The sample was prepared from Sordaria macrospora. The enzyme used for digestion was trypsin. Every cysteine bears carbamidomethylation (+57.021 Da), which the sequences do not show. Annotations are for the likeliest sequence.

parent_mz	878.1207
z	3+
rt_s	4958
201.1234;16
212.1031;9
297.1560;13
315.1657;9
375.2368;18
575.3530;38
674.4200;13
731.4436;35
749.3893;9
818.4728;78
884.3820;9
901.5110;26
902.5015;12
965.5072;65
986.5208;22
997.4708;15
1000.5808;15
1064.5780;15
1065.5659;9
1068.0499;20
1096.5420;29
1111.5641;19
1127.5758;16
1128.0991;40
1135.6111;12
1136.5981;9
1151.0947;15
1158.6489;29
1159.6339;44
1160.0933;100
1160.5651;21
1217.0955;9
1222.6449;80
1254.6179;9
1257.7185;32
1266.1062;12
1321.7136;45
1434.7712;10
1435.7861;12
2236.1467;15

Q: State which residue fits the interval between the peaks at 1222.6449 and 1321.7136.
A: Measured gap 99.0687 versus residue mass 99.0684: a match to valine (V).

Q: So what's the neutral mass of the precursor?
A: 2631.340 Da, the result of (m/z minus 1.00728) times 3.

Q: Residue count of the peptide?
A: Residue count: 25.

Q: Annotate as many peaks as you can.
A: 375.2368 [y3]; 575.3530 [y5]; 674.4200 [y6]; 731.4436 [y7]; 818.4728 [y8]; 965.5072 [y9]; 1064.5780 [y10]; 1135.6111 [y11]; 1222.6449 [y12]; 1321.7136 [y13]; 201.1234 [b2]; 315.1657 [b3]; 901.5110 [y9-CH4SO]; 1000.5808 [y10-CH4SO]; 1158.6489 [y12-CH4SO]; 1257.7185 [y13-CH4SO]; 297.1560 [b3-H2O]; 212.1031 [NP internal]

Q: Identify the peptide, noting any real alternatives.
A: LSNPSYGDLNHLVSAVM[Oxidation]SGVTVSLR, almost certain